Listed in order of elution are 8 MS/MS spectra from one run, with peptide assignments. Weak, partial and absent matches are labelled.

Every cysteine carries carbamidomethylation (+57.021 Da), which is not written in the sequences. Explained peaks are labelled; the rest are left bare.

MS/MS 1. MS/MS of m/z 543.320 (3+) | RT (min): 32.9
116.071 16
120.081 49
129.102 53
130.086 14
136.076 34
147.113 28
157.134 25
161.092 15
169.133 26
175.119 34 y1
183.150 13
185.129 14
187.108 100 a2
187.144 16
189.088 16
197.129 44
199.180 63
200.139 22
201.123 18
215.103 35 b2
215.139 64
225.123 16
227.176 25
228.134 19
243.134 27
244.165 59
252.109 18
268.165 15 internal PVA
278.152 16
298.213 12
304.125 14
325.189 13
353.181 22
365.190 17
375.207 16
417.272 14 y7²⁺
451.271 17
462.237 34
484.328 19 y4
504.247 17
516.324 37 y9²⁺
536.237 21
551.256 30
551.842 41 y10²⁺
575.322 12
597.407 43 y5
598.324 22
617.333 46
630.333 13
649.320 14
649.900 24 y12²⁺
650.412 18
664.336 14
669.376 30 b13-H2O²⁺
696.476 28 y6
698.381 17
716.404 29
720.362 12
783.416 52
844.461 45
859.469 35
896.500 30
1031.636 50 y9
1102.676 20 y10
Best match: DVNPVAPTHVLVIPR as its M+1 isotope
Estimated probability: 98%
Mods: none

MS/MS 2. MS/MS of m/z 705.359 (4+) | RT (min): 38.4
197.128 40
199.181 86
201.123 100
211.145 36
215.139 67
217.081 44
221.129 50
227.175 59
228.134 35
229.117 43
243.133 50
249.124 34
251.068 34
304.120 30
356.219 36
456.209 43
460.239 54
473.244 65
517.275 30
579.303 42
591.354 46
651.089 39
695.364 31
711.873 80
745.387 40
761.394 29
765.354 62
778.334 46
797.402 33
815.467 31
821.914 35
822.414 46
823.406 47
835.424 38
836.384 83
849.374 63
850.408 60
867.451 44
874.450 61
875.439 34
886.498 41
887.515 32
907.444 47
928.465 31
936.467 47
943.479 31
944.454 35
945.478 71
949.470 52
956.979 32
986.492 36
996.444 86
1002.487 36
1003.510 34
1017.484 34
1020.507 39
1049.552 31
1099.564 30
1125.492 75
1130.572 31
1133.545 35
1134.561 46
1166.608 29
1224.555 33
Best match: not identified

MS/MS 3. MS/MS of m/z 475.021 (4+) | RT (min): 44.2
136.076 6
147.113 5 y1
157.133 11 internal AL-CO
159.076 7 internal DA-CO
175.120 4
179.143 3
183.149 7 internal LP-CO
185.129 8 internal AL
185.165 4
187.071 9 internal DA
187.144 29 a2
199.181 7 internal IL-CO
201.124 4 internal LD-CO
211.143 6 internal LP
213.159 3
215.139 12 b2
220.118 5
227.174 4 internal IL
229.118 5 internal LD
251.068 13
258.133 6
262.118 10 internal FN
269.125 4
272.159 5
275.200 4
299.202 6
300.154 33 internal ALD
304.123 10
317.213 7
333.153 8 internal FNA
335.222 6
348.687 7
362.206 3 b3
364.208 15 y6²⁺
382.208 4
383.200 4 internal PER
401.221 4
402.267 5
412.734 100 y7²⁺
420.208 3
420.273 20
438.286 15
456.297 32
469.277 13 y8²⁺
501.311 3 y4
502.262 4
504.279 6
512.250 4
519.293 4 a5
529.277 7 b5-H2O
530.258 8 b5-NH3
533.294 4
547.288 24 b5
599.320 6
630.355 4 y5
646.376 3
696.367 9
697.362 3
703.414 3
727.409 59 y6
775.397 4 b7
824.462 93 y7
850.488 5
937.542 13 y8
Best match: TLFNALDAILPPERPTK as its M+1 isotope
Estimated probability: 99%
Mods: none

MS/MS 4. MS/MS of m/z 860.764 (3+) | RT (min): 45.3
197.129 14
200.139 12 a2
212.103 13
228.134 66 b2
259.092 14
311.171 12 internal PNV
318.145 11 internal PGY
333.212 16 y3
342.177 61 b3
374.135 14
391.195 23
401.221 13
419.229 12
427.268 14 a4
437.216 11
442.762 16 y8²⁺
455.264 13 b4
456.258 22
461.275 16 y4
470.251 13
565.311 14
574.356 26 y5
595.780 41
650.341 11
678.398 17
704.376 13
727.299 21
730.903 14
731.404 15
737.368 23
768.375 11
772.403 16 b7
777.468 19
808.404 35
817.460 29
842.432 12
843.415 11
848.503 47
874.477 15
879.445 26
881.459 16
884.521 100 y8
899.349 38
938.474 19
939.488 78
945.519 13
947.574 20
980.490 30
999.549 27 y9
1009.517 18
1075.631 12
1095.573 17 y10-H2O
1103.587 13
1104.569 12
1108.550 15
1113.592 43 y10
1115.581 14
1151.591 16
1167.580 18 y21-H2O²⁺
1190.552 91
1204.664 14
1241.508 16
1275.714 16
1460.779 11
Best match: LNNLPGYFFDGDINDPNVLQSVK as its M+1 isotope
Estimated probability: 90%
Mods: none

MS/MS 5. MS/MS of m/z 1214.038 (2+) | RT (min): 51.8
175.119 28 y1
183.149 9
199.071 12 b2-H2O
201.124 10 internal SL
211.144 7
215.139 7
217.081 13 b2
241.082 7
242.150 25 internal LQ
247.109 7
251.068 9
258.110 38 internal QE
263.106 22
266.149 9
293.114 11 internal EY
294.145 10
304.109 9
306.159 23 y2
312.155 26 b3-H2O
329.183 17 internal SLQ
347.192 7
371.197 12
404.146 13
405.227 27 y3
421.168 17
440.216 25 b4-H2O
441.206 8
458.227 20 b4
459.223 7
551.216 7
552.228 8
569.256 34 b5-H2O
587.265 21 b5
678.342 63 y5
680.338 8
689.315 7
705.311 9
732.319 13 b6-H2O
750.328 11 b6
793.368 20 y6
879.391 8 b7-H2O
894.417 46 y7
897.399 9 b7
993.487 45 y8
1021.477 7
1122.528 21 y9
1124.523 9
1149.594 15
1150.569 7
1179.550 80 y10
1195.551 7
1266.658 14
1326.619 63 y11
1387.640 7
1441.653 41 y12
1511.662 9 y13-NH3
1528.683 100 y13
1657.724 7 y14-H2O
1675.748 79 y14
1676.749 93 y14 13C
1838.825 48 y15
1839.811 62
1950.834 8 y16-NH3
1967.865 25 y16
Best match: ESLQEYFSDFGEVTDCIVMR as its M+2 isotope
Estimated probability: 99%
Mods: only the fixed ones

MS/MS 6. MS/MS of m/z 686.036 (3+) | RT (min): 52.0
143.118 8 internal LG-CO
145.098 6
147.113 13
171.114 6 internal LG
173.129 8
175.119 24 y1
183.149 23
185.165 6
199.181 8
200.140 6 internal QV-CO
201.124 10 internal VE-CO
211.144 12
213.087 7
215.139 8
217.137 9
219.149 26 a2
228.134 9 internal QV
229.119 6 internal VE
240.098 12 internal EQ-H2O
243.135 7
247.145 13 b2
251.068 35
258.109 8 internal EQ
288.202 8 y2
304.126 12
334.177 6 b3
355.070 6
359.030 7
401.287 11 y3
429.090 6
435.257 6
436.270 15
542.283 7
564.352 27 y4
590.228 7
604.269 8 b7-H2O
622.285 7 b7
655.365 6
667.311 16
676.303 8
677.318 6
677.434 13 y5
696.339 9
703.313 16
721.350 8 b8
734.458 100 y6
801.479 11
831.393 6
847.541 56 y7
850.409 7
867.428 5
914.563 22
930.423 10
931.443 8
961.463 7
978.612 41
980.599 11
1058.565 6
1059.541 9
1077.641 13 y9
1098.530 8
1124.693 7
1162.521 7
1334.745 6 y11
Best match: VFSSGSGVEQVMLGLYIIR as its M+1 isotope
Estimated probability: 99%
Mods: none

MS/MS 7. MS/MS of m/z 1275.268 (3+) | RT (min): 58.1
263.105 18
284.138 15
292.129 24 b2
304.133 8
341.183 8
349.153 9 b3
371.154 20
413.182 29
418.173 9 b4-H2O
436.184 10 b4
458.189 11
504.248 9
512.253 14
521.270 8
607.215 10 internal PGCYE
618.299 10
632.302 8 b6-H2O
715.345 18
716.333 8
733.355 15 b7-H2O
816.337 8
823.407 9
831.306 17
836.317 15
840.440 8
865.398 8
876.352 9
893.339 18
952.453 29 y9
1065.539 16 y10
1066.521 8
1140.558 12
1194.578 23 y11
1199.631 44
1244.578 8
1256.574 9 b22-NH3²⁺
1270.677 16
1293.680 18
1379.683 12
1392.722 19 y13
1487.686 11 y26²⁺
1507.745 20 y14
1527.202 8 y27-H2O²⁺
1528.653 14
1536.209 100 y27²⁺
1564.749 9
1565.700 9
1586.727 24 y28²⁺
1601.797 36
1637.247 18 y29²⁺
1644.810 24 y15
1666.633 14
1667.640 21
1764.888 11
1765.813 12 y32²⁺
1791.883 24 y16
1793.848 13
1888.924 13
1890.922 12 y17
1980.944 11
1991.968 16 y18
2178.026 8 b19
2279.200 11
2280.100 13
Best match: YQGSLTTPGCYESVTWTVFHDVVEISSSQVSAMR as its M+2 isotope
Estimated probability: 90%
Mods: only the fixed ones

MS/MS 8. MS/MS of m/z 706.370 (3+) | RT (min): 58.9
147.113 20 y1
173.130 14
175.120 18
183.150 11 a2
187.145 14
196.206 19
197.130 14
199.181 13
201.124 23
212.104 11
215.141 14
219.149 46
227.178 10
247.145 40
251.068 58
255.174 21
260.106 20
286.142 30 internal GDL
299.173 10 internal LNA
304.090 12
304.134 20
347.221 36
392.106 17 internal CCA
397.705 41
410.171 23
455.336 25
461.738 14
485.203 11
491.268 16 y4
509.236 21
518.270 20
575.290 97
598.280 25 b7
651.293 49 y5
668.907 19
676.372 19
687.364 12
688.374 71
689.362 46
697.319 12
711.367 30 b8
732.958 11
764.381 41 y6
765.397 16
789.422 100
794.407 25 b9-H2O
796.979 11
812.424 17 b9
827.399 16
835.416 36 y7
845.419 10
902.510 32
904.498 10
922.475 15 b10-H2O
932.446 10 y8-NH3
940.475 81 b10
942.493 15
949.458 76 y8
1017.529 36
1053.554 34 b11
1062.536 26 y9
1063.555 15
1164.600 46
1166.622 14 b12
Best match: IPGASGDLTQLLNAICCAIK as its M+2 isotope
Estimated probability: 99%
Mods: only the fixed ones

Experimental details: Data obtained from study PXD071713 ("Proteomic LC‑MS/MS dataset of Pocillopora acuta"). Species: Pocillopora acuta. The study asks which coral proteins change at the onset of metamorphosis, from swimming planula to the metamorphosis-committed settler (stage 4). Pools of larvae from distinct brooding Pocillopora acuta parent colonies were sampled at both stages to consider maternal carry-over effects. Pools of 10 larvae extracted with TFA and neutralised with Tris, reduced (TCEP), alkylated (chloroacetamide), trypsin-digested and C18-desalted. NanoLC on CSH C18 with a 45 min gradient, Q Exactive HF, positive ESI, Top20 DDA. Sample conditions: material: whole larvae (pool of 10); time: planula larva. Proteolysis: trypsin. Measured on Q Exactive HF (HCD).